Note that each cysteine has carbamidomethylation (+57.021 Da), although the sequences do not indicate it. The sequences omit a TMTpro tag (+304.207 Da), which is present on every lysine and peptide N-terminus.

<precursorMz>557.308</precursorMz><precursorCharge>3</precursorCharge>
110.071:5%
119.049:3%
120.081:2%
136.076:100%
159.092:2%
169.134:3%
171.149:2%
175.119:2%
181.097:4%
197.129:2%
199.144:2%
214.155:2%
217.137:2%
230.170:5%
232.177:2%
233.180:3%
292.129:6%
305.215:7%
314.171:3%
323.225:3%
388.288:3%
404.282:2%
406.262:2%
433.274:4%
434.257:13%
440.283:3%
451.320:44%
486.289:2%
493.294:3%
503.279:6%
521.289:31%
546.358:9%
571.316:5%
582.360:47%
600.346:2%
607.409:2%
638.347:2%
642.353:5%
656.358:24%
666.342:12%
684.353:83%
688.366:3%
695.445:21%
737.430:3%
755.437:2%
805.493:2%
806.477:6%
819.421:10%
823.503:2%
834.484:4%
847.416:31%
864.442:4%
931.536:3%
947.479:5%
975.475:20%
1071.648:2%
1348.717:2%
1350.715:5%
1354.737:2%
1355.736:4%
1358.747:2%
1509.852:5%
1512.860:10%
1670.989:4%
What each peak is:
136.076	Imm-Y
292.129	int. YQ
305.215	cleaved tag
406.262	a1
434.257	b1
451.320	y1
493.294	a2
503.279	b2-H2O
521.289	b2
582.360	y2
656.358	a3
666.342	b3-H2O
684.353	b3
695.445	y3
805.493	y4-H2O
806.477	y4-NH3
819.421	a4
823.503	y4
847.416	b4
947.479	a5
975.475	b5
Best candidate: ESYYQLMK
Confidence: 99%
PTMs: only the fixed ones
Formula: C64[13C]14H122N12[15N]4O21S
Matched intensity: 77%
Bond coverage: 7 of 7
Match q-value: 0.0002
Precursor neutral mass: 1668.902 Da
Order not shown by the fragments: none

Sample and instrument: In terms of species, the sample is from Rattus norvegicus. The sample: material: hippocampus; time: aged (70 weeks old at start); tmt mix: ethanol gavage and water gavage rats; fraction: 7. Proteins were subjected to digestion with trypsin. What were the spectra measured on? Q Exactive HF.